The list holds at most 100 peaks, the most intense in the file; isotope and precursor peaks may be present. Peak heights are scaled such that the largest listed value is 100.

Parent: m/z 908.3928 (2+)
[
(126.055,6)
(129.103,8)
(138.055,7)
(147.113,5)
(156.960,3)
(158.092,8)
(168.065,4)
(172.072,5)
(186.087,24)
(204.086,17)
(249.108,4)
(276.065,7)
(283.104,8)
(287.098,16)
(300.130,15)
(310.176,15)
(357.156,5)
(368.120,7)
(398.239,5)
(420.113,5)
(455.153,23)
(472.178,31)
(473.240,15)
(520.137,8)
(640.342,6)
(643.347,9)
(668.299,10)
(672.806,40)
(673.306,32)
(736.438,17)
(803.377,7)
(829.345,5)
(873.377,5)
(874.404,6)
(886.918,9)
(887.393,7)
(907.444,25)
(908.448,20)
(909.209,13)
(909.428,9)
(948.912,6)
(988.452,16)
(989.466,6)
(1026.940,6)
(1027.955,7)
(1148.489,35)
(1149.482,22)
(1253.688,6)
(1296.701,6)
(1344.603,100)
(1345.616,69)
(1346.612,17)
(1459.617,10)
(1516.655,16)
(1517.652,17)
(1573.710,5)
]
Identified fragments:
m/z 147.113: y1 +K
m/z 310.176: y2 +Y
m/z 473.240: y3 +Y
m/z 643.347: y5 +GL
m/z 803.377: y6 +C(+57.02)
m/z 988.452: y8 +NA
m/z 1148.489: y9 +C(+57.02)
m/z 1344.603: y11 +PV
m/z 672.806: y11++
m/z 1516.655: y13 +GD
m/z 186.087: b2 +NA
m/z 300.130: b3 +N
m/z 472.178: b5 +GD
m/z 668.299: b7 +PV
m/z 129.103: y1-H2O
m/z 283.104: b3-NH3
m/z 455.153: b5-NH3
m/z 158.092: a2
m/z 172.072: internal-NG
m/z 287.098: internal-NGD
m/z 357.156: internal-PVC(+57.02)
m/z 673.306: y11++ iso1
m/z 1345.616: y11 iso1
m/z 1346.612: y11 iso2
m/z 1517.652: y13 iso1
Hits:
1) NANGDPVC(+57.02)NAC(+57.02)GLYYK (prob. 99%)
Modifications: carbamidomethylation on C8 and carbamidomethylation on C11; Monoisotopic mass: 1814.7716 Da; Precursor mass error: -0.3 ppm; Intensity explained: 67%; Backbone bonds with an ion: 10 of 15

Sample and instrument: Species: Homo sapiens. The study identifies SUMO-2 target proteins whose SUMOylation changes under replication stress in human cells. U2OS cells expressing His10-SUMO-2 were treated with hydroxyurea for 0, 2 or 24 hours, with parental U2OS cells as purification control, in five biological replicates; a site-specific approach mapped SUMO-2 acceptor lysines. Recorded for this sample: strain: U2OS; extract: His10-SUMO-2 conjugate purification (denaturing). Cleavage enzyme: trypsin. Fragmentation = HCD.